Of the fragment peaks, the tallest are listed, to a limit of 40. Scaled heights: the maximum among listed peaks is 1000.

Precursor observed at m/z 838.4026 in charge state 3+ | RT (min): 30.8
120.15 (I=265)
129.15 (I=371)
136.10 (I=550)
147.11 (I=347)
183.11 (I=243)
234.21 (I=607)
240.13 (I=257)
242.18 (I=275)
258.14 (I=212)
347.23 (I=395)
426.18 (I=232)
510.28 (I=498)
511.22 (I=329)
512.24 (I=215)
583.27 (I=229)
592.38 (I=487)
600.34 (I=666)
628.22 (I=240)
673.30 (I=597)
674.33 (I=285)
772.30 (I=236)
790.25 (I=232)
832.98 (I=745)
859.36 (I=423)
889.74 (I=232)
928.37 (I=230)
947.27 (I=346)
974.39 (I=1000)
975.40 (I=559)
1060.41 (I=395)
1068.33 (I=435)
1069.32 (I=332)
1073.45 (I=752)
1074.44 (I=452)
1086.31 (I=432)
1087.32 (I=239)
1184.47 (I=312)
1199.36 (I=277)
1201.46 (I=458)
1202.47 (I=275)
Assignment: EQC(cam)DKFYDLIQVDSVYYISK
How sure: almost certain, 99%
PTMs: carbamidomethylation on C3; Formula: C114H169N25O37S; Protein: Replication protein A 70 kDa DNA-binding subunit (RPA1, Q24492); Residues: 222-241; Species: Drosophila melanogaster; Observed mass: 2512.186 Da
Fragment ions:
m/z 120.15: F immonium
m/z 136.10: Y immonium
m/z 147.11: y1+
m/z 234.21: y2+
m/z 240.13: b2-H2O+
m/z 258.14: b2+
m/z 347.23: y3+
m/z 510.28: y4+
m/z 600.34: b9++
m/z 673.30: y5+
m/z 674.33: y5+ isotope
m/z 772.30: y6+
m/z 790.25: b6-H2O+
m/z 859.36: y7+
m/z 974.39: y8+
m/z 975.40: y8+ isotope
m/z 1068.33: b8-H2O+
m/z 1069.32: b8-H2O+ isotope
m/z 1073.45: y9+
m/z 1074.44: y9+ isotope
m/z 1086.31: b8+
m/z 1087.32: b8+ isotope
m/z 1184.47: b19++
m/z 1199.36: b9+
m/z 1201.46: y10+
m/z 1202.47: y10+ isotope

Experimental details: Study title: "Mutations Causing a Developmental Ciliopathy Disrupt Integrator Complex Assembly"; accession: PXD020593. Species listed for the study: Drosophila melanogaster and Homo sapiens. Conditions of this sample: strain: S2. The protease used was trypsin. These spectra were measured on Orbitrap Fusion. Expect fragment mass errors of up to 0.5 m/z.